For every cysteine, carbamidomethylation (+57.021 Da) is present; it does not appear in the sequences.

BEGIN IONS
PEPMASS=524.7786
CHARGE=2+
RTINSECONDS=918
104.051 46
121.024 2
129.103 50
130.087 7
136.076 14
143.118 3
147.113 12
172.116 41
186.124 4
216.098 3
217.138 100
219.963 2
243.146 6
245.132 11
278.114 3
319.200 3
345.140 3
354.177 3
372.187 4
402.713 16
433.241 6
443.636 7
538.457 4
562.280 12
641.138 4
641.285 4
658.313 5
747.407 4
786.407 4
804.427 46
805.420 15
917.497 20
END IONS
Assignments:
104.051: Imm-M
129.103: y1-H2O
130.087: y1-NH3
147.113: y1
186.124: int(GK)
216.098: int(NT)
217.138: a2
243.146: int(GGK)
245.132: b2
319.200: y3
345.140: int(ENT)
354.177: int(KEN-H2O)
372.187: int(KEN)
402.713: y8++
433.241: y4
562.280: y5
747.407: y7
786.407: y8-H2O
804.427: y8
917.497: y9
Call: MLGGKENTAK - 99%
PTMs: none
Molecular formula: C43H77N13O15S
Calculated mass: 1047.5383 Da
Bond coverage: 7 of 9
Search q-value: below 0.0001
From protein: Elongation factor G (fusA, A0A0B7GWM9)
Neutral mass: 1047.543 Da
Residues whose order the peaks leave open: G4-K5, T8-A9

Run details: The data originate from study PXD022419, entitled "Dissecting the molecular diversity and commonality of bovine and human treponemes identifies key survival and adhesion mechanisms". Recorded for this sample: material: cell pellet. Proteins were cut into peptides with trypsin. Mass spectrometer: Q Exactive.